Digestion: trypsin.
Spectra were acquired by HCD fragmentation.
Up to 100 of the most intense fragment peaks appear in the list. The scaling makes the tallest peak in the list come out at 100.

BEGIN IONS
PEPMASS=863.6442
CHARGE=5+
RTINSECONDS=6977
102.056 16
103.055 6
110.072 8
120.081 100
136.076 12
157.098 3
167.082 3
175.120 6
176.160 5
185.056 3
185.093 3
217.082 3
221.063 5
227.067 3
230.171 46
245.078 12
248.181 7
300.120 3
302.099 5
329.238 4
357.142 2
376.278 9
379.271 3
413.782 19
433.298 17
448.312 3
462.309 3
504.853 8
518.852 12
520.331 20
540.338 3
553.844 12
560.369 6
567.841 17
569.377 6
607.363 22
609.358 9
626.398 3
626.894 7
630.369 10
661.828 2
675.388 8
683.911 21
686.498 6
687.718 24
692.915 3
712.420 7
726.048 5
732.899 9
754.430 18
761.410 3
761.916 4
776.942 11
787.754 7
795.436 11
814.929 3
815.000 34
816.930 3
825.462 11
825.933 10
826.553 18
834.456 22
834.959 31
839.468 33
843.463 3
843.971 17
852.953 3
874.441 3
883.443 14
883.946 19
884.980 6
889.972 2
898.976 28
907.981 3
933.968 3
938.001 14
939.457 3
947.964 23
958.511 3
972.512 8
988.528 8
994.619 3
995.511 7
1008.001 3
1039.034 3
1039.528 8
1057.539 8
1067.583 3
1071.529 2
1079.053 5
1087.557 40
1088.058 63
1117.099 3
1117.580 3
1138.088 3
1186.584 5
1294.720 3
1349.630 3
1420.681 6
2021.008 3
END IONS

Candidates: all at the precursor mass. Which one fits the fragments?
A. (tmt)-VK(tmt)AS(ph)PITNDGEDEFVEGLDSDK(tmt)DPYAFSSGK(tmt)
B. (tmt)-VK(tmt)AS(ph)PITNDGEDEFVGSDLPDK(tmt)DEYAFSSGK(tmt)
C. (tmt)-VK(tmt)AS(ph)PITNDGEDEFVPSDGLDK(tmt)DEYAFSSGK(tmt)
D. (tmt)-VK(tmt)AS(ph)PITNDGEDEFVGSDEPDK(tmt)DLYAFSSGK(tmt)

Answer: C

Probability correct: 0.99
Fragment annotation:
376.278  y1 +K(tmt)
433.298  y2 +G
520.331  y3 +S
607.363  y4 +S
754.430  y5 +F
825.462  y6 +A
988.528  y7 +Y
1117.580  y8 +E
795.436  y10(2+) +K(tmt)D
852.953  y11(2+) +D
938.001  y13(2+) +GL
995.511  y14(2+) +D
1039.034  y15(2+) +S
1087.557  y16(2+) +P
329.238  b1 +(tmt)-V
686.498  b2 +K(tmt)
379.271  b3(2+) +A
567.841  b6(2+) +S(ph)PI
675.388  b8(2+) +TN
732.899  b9(2+) +D
761.410  b10(2+) +G
825.933  b11(2+) +E
883.443  b12(2+) +D
947.964  b13(2+) +E
1079.053  y16-NH3(2+)
826.553  b4-H3PO4
413.782  b4-H3PO4(2+)
462.309  b5-H3PO4(2+)
518.852  b6-H3PO4(2+)
569.377  b7-H3PO4(2+)
609.358  b7-H2O(2+)
626.398  b8-H3PO4(2+)
683.911  b9-H3PO4(2+)
712.420  b10-H3PO4(2+)
776.942  b11-H3PO4(2+)
816.930  b11-H2O(2+)
834.456  b12-H3PO4(2+)
874.441  b12-H2O(2+)
898.976  b13-H3PO4(2+)
939.457  b13-NH3(2+)
972.512  b14-H3PO4(2+)
157.098  int(PS-CO)
167.082  int(PS-H2O)
185.093  int(PS)
217.082  int(ED-CO)
227.067  int(ED-H2O)
245.078  int(ED)
300.120  int(PSD)
302.099  int(DGE)
357.142  int(PSDG)
102.056  imm. E
120.081  imm. F
136.076  imm. Y
230.171  cleaved tag
761.916  b10(2+) 13C
834.959  b12-H3PO4(2+) 13C
883.946  b12(2+) 13C
1088.058  y16(2+) 13C